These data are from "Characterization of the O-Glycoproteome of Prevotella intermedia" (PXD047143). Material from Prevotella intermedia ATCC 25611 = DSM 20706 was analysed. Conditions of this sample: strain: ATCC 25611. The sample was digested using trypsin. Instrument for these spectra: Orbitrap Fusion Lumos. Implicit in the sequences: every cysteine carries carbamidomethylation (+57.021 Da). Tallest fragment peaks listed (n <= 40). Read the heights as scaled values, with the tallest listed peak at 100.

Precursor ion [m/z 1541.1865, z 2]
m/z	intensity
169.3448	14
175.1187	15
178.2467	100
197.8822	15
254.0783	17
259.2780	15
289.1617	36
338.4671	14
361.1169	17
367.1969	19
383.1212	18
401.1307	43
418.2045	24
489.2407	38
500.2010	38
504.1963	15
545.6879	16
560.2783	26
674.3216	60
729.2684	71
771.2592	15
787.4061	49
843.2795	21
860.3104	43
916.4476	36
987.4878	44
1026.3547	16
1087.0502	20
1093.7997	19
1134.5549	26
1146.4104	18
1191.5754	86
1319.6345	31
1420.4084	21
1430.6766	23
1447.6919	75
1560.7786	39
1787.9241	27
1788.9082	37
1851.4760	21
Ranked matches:
  (+42.01)-DNEVNDMMATMNLIQQGFAEINAAENR (80%)
Neutral mass: 3080.358 Da
Fragment annotation: 175.1187 = y1, 254.0783 = b2-H2O, 289.1617 = y2, 361.1169 = internal-NDM, 383.1212 = b3-H2O, 401.1307 = b3, 418.2045 = y3, 489.2407 = y4, 500.2010 = b4, 560.2783 = y5, 674.3216 = y6, 729.2684 = b6, 787.4061 = y7, 843.2795 = b7-NH3, 860.3104 = b7, 916.4476 = y8, 987.4878 = y9, 1134.5549 = y10, 1146.4104 = b10-NH3, 1191.5754 = y11, 1319.6345 = y12, 1430.6766 = y13-NH3, 1447.6919 = y13, 1560.7786 = y14